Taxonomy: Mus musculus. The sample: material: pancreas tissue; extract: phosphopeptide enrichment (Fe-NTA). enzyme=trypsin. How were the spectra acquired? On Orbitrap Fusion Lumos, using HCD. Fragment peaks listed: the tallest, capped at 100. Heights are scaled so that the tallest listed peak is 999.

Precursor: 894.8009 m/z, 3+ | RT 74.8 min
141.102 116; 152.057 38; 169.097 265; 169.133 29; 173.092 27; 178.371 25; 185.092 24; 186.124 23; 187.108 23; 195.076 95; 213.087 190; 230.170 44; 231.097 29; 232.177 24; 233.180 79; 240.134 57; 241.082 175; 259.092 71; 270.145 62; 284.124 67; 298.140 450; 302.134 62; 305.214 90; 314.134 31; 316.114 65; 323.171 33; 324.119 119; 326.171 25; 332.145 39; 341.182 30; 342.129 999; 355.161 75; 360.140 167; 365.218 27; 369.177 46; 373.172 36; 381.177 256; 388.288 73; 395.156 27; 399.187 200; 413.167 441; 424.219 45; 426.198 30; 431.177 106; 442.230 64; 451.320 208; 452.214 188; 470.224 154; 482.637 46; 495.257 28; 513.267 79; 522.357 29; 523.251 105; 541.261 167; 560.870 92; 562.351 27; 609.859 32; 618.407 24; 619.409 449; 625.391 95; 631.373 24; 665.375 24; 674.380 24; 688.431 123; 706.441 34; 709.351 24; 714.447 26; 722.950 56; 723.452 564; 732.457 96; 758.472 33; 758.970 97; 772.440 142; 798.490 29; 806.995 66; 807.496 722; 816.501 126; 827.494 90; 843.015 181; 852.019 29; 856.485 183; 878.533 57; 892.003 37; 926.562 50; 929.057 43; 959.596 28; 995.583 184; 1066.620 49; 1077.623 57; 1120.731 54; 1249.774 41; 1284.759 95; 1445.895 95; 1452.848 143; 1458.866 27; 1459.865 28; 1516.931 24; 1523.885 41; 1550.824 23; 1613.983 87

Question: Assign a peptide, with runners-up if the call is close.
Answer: (ac)-SETAPAETAAPAPVEK(tmtpro)S(ph)PAK(tmtpro)
Estimated confidence: 99%

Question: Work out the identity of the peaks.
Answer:
y(1)+ +K(tmtpro)	451.320
y(2)+ +A	522.357
y(3)+ +P	619.409
y(5)++ +K(tmtpro)S(ph)	609.859
y(6)++ +E	674.380
y(8)++ +PV	772.440
y(10)++ +PA	856.485
y(11)++ +A	892.003
b(2)+ +(ac)-SE	259.092
b(3)+ +T	360.140
b(4)+ +A	431.177
y(4)-H3PO4+	688.431
y(5)-H3PO4+	1120.731
y(5)-H3PO4++	560.870
y(6)-H3PO4+	1249.774
y(6)-H3PO4++	625.391
y(6)-H2O++	665.375
y(8)-H3PO4+	1445.895
y(8)-H3PO4++	723.452
y(9)-H3PO4+	1516.931
y(9)-H3PO4++	758.970
y(10)-H3PO4+	1613.983
y(10)-H3PO4++	807.496
y(11)-H3PO4++	843.015
y(12)-H3PO4++	878.533
y(13)-H3PO4++	929.057
y(16)-H3PO4++	1077.623
b(2)-H2O+	241.082
b(3)-H2O+	342.129
b(4)-H2O+	413.167
a(2)+	231.097
a(3)+	332.145
int(AP-CO)	141.102
int(AP)	169.097
int(TA)	173.092
int(APA)	240.134
int(TAP)	270.145
int(ETA-H2O)	284.124
int(PAE)	298.140
int(ETA)	302.134
int(PVE)	326.171
int(TAPA)	341.182
int(PAPV)	365.218
int(APAE)	369.177
int(AETA)	373.172
int(ETAP)	399.187
int(PAETA)	470.224
int(PAETAA)	541.261
int(EK(tmtpro))	562.351
int(PVEK(tmtpro))	758.472
int(PAPVEK(tmtpro))	926.562
tag ion	305.214

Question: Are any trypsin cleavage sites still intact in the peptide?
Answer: Count: 1. Location: after K16.

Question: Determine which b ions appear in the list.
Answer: b2, b3 and b4.

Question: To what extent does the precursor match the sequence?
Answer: That is an error of -0.1 ppm, since the calculated m/z is 894.8010.